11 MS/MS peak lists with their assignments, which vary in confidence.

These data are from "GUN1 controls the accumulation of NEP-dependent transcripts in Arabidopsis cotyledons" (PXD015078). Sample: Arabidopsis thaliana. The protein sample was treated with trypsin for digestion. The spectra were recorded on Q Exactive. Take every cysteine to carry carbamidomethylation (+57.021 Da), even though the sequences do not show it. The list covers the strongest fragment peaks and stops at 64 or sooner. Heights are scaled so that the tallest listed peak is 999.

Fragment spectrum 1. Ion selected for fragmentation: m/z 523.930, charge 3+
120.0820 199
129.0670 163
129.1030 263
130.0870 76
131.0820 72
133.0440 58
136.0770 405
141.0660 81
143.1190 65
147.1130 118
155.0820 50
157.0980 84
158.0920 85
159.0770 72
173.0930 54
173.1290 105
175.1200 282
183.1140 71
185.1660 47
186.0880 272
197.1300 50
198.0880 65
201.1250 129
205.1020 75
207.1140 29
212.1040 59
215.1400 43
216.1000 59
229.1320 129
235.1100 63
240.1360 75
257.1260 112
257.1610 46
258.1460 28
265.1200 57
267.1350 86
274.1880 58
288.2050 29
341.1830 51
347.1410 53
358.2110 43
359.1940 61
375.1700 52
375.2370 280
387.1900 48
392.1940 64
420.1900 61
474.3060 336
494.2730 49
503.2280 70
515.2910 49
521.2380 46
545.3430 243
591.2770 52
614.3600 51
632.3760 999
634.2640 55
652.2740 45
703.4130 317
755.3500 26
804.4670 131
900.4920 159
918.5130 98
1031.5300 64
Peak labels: 175.1200 (y1 +R); 274.1880 (y2 +V); 375.2370 (y3 +T); 474.3060 (y4 +V); 545.3430 (y5 +A); 632.3760 (y6 +S); 703.4130 (y7 +A); 804.4670 (y8 +T); 918.5130 (y9 +N); 129.0670 (b2 +AG); 186.0880 (b3 +G); 257.1260 (b4 +A); 420.1900 (b5 +Y); 521.2380 (b6 +T); 652.2740 (b7 +M); 257.1610 (y2-NH3); 358.2110 (y3-NH3); 614.3600 (y6-H2O); 900.4920 (y9-H2O); 1031.5300 (y10-H2O); 503.2280 (b6-H2O); 634.2640 (b7-H2O); 158.0920 (a3); 229.1320 (a4); 392.1940 (a5); 131.0820 (int AS-CO); 141.0660 (int AS-H2O); 155.0820 (int TA-H2O); 159.0770 (int AS); 173.0930 (int TA); 173.1290 (int VT-CO); 183.1140 (int VT-H2O); 198.0880 (int NT-H2O); 201.1250 (int VT); 207.1140 (int AY-CO); 216.1000 (int NT); 235.1100 (int AY); 240.1360 (int SAV-H2O); 258.1460 (int SAV); 265.1200 (int YT); 347.1410 (int TMN); 359.1940 (int SAVT); 136.0770 (Y immonium)
Ranked matches: {"AGGAYTMNTASAVTVR": "high, 99%"}

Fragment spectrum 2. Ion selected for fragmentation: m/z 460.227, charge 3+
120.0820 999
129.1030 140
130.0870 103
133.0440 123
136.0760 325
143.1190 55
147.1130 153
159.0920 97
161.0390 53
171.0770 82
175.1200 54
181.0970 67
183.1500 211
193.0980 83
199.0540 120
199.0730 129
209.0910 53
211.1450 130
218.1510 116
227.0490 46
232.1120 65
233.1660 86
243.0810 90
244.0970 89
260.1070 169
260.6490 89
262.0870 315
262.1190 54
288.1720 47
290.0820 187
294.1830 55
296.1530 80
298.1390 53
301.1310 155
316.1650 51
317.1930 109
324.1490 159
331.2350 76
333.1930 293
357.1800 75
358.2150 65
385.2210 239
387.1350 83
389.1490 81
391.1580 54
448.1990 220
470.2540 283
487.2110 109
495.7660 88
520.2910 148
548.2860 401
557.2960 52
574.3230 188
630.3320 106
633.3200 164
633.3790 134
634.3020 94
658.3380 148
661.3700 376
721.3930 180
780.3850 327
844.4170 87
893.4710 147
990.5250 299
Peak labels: 147.1130 (y1 +K); 333.1930 (y2 +W); 470.2540 (y3 +H); 633.3200 (y4 +Y); 780.3850 (y5 +F); 893.4710 (y6 +L); 990.5250 (y7 +P); 495.7660 (y7(2+)); 260.1070 (b2 +VC); 389.1490 (b3 +E); 129.1030 (y1-H2O); 130.0870 (y1-NH3); 316.1650 (y2-NH3); 232.1120 (a2); 358.2150 (int PLF); 387.1350 (int CEP); 448.1990 (int FYH); 487.2110 (int YHW); 658.3380 (int PLFYH); 844.4170 (int PLFYHW); 120.0820 (F immonium); 133.0440 (C(cam) immonium); 136.0760 (Y immonium); 159.0920 (W immonium)
Ranked matches: {"VCEPLFYHWK": "high, 99%"}

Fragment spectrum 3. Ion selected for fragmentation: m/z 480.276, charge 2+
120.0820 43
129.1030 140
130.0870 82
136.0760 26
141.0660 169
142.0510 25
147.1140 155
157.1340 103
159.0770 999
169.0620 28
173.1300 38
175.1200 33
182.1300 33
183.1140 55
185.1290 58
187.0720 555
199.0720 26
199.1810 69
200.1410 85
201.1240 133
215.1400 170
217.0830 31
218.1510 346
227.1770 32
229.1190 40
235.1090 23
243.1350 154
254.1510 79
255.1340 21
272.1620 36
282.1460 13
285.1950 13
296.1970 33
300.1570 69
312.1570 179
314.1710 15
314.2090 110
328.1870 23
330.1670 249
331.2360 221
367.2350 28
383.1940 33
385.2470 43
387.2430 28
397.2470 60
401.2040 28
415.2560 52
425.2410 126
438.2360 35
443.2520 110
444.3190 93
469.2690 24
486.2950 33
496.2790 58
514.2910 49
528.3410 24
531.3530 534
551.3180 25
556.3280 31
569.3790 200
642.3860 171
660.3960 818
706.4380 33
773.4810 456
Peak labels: 147.1140 (y1 +K); 218.1510 (y2 +A); 331.2360 (y3 +L); 444.3190 (y4 +L); 531.3530 (y5 +S); 660.3960 (y6 +E); 773.4810 (y7 +L); 387.2430 (y7(2+)); 187.0720 (b2 +DA); 300.1570 (b3 +L); 129.1030 (y1-H2O); 130.0870 (y1-NH3); 200.1410 (y2-H2O); 201.1240 (y2-NH3); 314.2090 (y3-NH3); 642.3860 (y6-H2O); 169.0620 (b2-H2O); 282.1460 (b3-H2O); 159.0770 (a2); 272.1620 (a3); 157.1340 (int AL-CO); 185.1290 (int AL); 199.0720 (int ES-H2O); 199.1810 (int LL-CO); 215.1400 (int LE-CO); 217.0830 (int ES); 227.1770 (int LL); 243.1350 (int LE); 312.1570 (int LES-H2O); 314.1710 (int ALE); 330.1670 (int LES); 385.2470 (int SLLA); 401.2040 (int ALES); 443.2520 (int LESL)
Ranked matches: {"DALESLLAK": "high, 99%"}

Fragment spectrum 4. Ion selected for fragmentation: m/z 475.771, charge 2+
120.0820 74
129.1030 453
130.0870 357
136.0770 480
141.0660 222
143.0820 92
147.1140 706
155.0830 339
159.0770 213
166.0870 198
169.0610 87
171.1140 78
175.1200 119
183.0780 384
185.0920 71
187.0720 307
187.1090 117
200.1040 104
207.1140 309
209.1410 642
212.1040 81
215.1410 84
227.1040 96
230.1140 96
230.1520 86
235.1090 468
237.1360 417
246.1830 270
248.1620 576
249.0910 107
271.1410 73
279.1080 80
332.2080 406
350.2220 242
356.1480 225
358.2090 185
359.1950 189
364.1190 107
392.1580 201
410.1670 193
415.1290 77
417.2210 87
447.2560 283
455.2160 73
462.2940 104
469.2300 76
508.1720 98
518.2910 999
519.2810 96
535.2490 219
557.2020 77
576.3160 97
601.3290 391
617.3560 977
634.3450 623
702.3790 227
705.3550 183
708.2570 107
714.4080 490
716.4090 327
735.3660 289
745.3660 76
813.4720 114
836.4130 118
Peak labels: 147.1140 (y1 +K); 246.1830 (y2 +V); 601.3290 (y5 +PEE); 714.4080 (y6 +L); 813.4720 (y7 +V); 237.1360 (b2 +HV); 350.2220 (b3 +L); 576.3160 (b5 +PE); 705.3550 (b6 +E); 129.1030 (y1-H2O); 130.0870 (y1-NH3); 332.2080 (b3-H2O); 209.1410 (a2); 356.1480 (int PEE); 455.2160 (int PEEV); 469.2300 (int LPEE)
Ranked matches: {"HVLPEEVK": "high, 99%"}

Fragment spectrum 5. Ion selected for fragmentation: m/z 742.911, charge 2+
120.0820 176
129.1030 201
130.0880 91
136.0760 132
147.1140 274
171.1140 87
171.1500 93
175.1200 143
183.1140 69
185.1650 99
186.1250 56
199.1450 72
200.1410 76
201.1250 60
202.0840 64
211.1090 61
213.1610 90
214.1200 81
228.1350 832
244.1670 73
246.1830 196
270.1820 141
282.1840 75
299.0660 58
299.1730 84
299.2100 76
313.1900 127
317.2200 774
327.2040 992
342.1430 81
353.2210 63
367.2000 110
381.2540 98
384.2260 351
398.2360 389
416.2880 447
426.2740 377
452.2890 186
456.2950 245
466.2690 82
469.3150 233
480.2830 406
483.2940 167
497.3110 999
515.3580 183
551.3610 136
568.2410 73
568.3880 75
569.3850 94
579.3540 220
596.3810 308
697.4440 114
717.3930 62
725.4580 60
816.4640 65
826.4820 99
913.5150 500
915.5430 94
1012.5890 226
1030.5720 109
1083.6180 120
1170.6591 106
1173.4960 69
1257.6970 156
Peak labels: 175.1200 (y1 +R); 456.2950 (y4 +PIA); 569.3850 (y5 +L); 697.4440 (y6 +Q); 826.4820 (y7 +E); 913.5150 (y8 +S); 1012.5890 (y9 +V); 1083.6180 (y10 +A); 1170.6591 (y11 +S); 1257.6970 (y12 +S); 228.1350 (b2 +IN); 211.1090 (b2-NH3); 200.1410 (a2); 282.1840 (int PIA); 452.2890 (int QLPI)
Ranked matches: {"INSSAVSEQLPIAR": "high, 99%"}

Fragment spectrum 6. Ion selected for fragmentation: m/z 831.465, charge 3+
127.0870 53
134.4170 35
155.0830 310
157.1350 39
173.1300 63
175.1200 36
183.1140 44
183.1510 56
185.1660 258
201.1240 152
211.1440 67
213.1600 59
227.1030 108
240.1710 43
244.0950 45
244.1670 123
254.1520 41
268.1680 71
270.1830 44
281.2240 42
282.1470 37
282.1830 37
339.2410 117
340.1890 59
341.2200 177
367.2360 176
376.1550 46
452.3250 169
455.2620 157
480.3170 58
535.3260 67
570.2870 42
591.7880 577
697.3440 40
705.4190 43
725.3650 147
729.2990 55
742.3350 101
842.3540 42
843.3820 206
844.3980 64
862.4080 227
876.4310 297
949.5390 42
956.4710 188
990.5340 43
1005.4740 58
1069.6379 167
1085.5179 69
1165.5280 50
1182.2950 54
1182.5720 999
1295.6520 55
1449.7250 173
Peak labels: 244.1670 (y2 +PK); 535.3260 (y4 +YK); 268.1680 (y4(2+)); 1069.6379 (y9); 705.4190 (y12(2+) +PKD); 201.1240 (b2 +VT); 183.1140 (b2-H2O); 282.1830 (b3-H2O); 173.1300 (a2)
Ranked matches: {"VTVSPIELEDPKDPPLNLYKPK": "low, 60%"}

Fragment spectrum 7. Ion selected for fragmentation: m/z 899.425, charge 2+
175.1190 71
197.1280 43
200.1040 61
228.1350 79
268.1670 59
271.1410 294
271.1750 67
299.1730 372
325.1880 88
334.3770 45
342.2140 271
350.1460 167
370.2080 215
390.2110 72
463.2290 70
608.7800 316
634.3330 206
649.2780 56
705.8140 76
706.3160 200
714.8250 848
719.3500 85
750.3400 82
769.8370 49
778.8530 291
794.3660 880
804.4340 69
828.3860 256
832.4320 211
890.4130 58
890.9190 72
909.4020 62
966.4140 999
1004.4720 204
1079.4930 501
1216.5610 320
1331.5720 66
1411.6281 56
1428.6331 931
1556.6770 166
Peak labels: 175.1190 (y1 +R); 390.2110 (y3 +SQ); 634.3330 (y5 +PF); 794.3660 (y6 +C); 909.4020 (y7 +D); 966.4140 (y8 +G); 1079.4930 (y9 +L); 1216.5610 (y10 +H); 608.7800 (y10(2+)); 1331.5720 (y11 +D); 1428.6331 (y12 +P); 714.8250 (y12(2+)); 750.3400 (y13(2+) +A); 1556.6770 (y14 +G); 778.8530 (y14(2+)); 828.3860 (y15(2+) +V); 299.1730 (b4); 370.2080 (b5 +A); 719.3500 (b8 +PDH); 832.4320 (b9 +L); 1004.4720 (b11 +GD); 1411.6281 (y12-NH3); 705.8140 (y12-H2O(2+)); 706.3160 (y12-NH3(2+)); 769.8370 (y14-H2O(2+)); 271.1750 (a4); 342.2140 (a5); 804.4340 (a9); 890.4130 (parent-H2O(2+)); 890.9190 (parent-NH3(2+)); 228.1350 (int AVG); 325.1880 (int VGAP); 350.1460 (int PDH); 463.2290 (int PDHL)
Ranked matches: {"AAVGAPDHLGDCPFSQR": "high, 99%"}

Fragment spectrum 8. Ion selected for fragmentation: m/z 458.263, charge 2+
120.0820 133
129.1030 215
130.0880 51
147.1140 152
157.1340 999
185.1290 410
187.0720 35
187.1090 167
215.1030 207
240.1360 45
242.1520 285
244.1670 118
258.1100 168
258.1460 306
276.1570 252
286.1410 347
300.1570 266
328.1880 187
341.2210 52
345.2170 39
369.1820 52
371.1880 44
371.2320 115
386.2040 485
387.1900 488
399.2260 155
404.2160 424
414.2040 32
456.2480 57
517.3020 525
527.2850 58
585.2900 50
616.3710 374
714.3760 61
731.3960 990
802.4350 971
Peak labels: 147.1140 (y1 +K); 276.1570 (y2 +E); 404.2160 (y3 +Q); 517.3020 (y4 +I); 616.3710 (y5 +V); 731.3960 (y6 +D); 802.4350 (y7 +A); 185.1290 (b2 +IA); 300.1570 (b3 +D); 399.2260 (b4 +V); 129.1030 (y1-H2O); 130.0880 (y1-NH3); 258.1460 (y2-H2O); 386.2040 (y3-H2O); 387.1900 (y3-NH3); 714.3760 (y6-NH3); 157.1340 (a2); 371.2320 (a4); 187.0720 (int AD); 187.1090 (int DV-CO); 215.1030 (int DV); 242.1520 (int IQ); 258.1100 (int QE); 286.1410 (int ADV); 328.1880 (int DVI); 341.2210 (int VIQ); 456.2480 (int DVIQ)
Ranked matches: {"IADVIQEK": "high, 99%"}

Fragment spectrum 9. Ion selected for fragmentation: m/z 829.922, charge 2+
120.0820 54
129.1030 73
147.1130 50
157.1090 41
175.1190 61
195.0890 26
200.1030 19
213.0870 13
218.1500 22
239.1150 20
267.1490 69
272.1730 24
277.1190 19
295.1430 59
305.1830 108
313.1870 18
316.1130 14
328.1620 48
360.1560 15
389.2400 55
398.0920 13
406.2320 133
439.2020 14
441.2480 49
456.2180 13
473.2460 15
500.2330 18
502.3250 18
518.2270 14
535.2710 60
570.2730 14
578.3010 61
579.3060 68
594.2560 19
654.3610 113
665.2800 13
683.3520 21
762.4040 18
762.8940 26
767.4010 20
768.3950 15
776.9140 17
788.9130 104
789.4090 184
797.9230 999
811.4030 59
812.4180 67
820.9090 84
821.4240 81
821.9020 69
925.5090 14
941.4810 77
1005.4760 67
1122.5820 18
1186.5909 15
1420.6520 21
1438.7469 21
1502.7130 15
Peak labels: 175.1190 (y1 +R); 473.2460 (y4 +PNS); 1005.4760 (y9); 1502.7130 (y14); 654.3610 (b6); 812.4180 (b8 +SA); 925.5090 (b9 +L); 1186.5909 (b11 +M[+15.9949]N); 157.1090 (y1-H2O); 456.2180 (y4-NH3); 941.4810 (y9-CH4SO); 1122.5820 (b11-CH4SO); 797.9230 (parent-CH4SO(2+)); 820.9090 (parent-H2O(2+))
Ranked matches: {"RPITADSALM[+15.9949]NPNSR": "fairly high, 90%"}

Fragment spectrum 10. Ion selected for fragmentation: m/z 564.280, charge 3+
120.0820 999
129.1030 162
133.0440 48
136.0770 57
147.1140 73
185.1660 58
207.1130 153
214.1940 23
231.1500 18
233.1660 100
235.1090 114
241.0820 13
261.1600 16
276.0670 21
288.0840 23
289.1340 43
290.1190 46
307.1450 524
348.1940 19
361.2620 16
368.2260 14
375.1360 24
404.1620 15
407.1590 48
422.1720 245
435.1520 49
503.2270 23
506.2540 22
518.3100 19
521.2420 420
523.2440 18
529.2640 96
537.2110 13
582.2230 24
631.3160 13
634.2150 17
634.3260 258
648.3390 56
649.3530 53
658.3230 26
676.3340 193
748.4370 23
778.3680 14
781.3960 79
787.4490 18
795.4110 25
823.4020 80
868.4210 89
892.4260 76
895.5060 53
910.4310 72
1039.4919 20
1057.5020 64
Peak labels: 147.1140 (y1 +K); 307.1450 (y2 +C); 422.1720 (y3 +D); 521.2420 (y4 +V); 634.3260 (y5 +I); 781.3960 (y6 +F); 868.4210 (y7 +S); 529.2640 (b5); 676.3340 (b6 +F); 823.4020 (b7 +F); 910.4310 (b8 +S); 1057.5020 (b9 +F); 129.1030 (y1-H2O); 289.1340 (y2-H2O); 290.1190 (y2-NH3); 404.1620 (y3-H2O); 503.2270 (y4-H2O); 658.3230 (b6-H2O); 892.4260 (b8-H2O); 1039.4919 (b9-H2O); 214.1940 (a2); 648.3390 (a6); 795.4110 (a7); 207.1130 (int FS-CO); 233.1660 (int FI-CO); 235.1090 (int FS); 261.1600 (int FI); 276.0670 (int DC); 288.0840 (int GDD); 348.1940 (int SFI); 375.1360 (int VDC); 435.1520 (int GDDF); 120.0820 (F immonium); 133.0440 (C(cam) immonium)
Ranked matches: {"KIGDDFFSFIVDCK": "high, 99%"}

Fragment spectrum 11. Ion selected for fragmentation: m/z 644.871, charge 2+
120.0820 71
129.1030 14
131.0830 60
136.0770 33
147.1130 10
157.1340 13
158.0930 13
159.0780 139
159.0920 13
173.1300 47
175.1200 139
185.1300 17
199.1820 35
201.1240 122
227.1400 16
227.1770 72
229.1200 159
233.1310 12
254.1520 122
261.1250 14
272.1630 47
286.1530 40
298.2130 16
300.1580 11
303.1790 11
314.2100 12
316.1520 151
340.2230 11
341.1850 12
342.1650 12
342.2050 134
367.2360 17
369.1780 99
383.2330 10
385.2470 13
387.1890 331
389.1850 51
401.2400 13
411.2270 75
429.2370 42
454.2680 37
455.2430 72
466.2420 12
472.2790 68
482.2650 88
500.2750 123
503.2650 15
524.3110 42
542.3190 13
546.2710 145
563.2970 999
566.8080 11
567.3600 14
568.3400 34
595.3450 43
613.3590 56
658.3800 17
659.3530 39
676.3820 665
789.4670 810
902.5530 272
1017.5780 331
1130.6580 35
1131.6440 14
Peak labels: 175.1200 (y1 +R); 303.1790 (y2 +Q); 466.2420 (y3 +Y); 563.2970 (y4 +P); 676.3820 (y5 +L); 789.4670 (y6 +L); 902.5530 (y7 +I); 1017.5780 (y8 +D); 1130.6580 (y9 +L); 159.0780 (b2 +AS); 272.1630 (b3 +L); 387.1890 (b4 +D); 500.2750 (b5 +I); 613.3590 (b6 +L); 158.0930 (y1-NH3); 286.1530 (y2-NH3); 546.2710 (y4-NH3); 659.3530 (y5-NH3); 254.1520 (b3-H2O); 369.1780 (b4-H2O); 482.2650 (b5-H2O); 595.3450 (b6-H2O); 131.0830 (a2); 472.2790 (a5); 173.1300 (int SL-CO); 199.1820 (int IL-CO); 201.1240 (int SL); 227.1770 (int IL); 229.1200 (int LD); 233.1310 (int PY-CO); 261.1250 (int PY); 316.1520 (int SLD); 342.2050 (int LDI); 389.1850 (int PYQ); 429.2370 (int SLDI); 136.0770 (Y immonium)
Ranked matches: {"ASLDILLPYQR": "high, 99%"}